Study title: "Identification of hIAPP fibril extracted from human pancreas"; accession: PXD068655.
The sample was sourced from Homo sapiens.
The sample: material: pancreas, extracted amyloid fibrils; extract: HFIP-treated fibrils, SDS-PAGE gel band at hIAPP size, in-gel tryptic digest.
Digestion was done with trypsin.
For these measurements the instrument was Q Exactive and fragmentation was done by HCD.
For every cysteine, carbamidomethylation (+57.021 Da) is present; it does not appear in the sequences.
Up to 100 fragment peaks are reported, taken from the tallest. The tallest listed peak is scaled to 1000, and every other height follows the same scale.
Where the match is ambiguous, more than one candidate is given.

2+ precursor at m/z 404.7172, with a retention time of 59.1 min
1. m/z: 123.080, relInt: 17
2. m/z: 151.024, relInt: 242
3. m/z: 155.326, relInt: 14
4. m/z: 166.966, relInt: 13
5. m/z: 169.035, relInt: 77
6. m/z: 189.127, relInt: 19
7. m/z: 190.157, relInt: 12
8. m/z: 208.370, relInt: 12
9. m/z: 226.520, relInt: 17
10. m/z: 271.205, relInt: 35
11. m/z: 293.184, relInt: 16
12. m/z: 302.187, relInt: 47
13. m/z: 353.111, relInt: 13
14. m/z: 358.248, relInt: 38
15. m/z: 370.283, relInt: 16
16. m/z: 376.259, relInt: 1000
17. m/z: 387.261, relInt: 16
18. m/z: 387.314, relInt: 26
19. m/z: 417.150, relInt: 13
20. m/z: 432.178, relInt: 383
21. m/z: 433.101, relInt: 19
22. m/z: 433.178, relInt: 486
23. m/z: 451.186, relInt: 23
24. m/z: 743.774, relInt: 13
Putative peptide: unidentified
Neutral mass: 807.420 Da